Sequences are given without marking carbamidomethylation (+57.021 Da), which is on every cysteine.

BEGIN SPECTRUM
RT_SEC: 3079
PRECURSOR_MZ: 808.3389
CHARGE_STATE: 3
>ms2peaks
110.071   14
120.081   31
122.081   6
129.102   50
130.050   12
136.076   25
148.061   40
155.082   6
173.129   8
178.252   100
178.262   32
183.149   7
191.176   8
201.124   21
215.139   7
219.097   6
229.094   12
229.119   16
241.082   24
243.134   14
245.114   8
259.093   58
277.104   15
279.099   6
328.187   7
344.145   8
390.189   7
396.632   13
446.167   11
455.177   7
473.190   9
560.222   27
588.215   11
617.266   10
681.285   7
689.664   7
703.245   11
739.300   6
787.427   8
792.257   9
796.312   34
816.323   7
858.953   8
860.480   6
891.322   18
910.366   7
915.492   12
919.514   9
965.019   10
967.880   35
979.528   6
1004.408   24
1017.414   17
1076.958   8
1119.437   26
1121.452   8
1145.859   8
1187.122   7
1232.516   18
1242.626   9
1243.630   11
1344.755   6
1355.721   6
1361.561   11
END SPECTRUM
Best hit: HDGHDDDVIDIEDDLDDVIEE
Match confidence: 99%
Modified residues: none; Elemental formula: C99H147N25O46; Backbone bonds with an ion: 12 of 20; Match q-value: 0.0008; Protein: Calnexin (CANX, P27824); Location: 21-41; Measured neutral mass: 2421.995 Da; Residues whose order the peaks leave open: H1-D7, L15-D16
Assigned peaks:
y1+ 148.061
y2+ 277.104
y3+ 390.189
b7+ 792.257
b7++ 396.632
b8+ 891.322
b8++ 446.167
b9+ 1004.408
b10+ 1119.437
b10++ 560.222
b11+ 1232.516
b12+ 1361.561
b12++ 681.285
b14++ 796.312
b16++ 910.366
b17++ 967.880
b18++ 1017.414
y1-H2O+ 130.050
y2-H2O+ 259.093
y19-H2O++ 1076.958
ID-CO internal 201.124
IE-CO internal 215.139
ID internal 229.119
IE internal 243.134
DVI internal 328.187
DDL internal 344.145
DIED internal 473.190
imm(H) 110.071

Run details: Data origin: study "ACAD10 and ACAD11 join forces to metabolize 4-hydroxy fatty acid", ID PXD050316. Organism of origin: Homo sapiens. Experimental condition: material: cell lysate affinity pull-down; extract: anti-HA pull-down. Peptides were produced with Glu-C as the protease. Instrument used: Orbitrap Fusion Lumos. Fragmentation used: HCD.